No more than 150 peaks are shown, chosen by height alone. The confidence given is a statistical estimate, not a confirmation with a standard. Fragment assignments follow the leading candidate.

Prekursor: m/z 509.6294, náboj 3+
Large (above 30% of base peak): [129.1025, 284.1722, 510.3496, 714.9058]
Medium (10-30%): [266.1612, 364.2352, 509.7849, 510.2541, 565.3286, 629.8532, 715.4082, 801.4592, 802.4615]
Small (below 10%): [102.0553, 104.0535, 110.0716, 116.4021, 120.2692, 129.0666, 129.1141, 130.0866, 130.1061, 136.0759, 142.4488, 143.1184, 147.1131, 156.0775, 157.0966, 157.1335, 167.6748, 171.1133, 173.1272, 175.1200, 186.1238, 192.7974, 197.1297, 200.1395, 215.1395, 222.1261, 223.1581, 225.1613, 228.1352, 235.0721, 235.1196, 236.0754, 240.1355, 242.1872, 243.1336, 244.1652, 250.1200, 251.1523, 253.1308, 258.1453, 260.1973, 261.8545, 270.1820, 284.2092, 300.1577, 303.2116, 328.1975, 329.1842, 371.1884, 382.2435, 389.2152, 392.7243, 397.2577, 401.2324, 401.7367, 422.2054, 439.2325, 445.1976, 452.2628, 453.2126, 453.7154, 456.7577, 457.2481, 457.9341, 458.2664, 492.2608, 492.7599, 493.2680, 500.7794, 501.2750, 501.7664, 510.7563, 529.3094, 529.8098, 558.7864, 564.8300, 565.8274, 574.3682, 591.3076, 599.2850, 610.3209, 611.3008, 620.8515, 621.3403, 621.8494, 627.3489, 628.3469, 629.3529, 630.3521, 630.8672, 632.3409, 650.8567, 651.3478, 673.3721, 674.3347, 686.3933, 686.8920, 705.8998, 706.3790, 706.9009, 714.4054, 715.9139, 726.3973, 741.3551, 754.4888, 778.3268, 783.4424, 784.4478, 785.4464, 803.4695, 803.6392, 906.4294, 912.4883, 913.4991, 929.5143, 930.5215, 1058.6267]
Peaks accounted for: 147.1131 -> y1 +K; 303.2116 -> y2 +R; 574.3682 -> y5 +SAI; 801.4592 -> y7 +P[+15.9949]N; 401.2324 -> y7++; 929.5143 -> y8 +Q; 529.3094 -> y9++ +K; 564.8300 -> y10++ +A; 629.3529 -> y11++ +E; 714.4054 -> y13++ +GL; 157.0966 -> b2 +VG; 270.1820 -> b3 +L; 130.0866 -> y1-NH3; 200.1395 -> y3-NH3++; 783.4424 -> y7-H2O; 392.7243 -> y7-NH3++; 912.4883 -> y8-NH3; 129.1025 -> a2; 242.1872 -> a3; 300.1577 -> internal GLE; 328.1975 -> internal AKQ; 329.1842 -> internal EAK; 102.0553 -> imm(E); 129.1141 -> imm(R); 130.1061 -> a2 isotope; 401.7367 -> y7++ isotope; 802.4615 -> y7 isotope; 803.4695 -> y7 2nd isotope; 913.4991 -> y8-NH3 isotope; 930.5215 -> y8 isotope
Leading candidate: VGLEAKQP[+15.9949]NSAIRK (70%)
Neutral mass: 1525.866 Da

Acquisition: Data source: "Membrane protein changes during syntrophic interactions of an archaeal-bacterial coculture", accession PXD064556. The study covers Nitratidesulfovibrio vulgaris str. Hildenborough and Methanococcus maripaludis S2. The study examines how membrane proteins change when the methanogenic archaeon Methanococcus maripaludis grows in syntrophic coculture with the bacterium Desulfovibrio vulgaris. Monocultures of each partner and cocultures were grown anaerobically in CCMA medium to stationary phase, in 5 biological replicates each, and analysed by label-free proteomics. Recorded for this sample: treatment: monoculture; material: whole cells; medium: CCMA medium, anaerobic, 37 °C; time: stationary phase. Protein digestion was performed with trypsin. Setup: Orbitrap Exploris 480, HCD.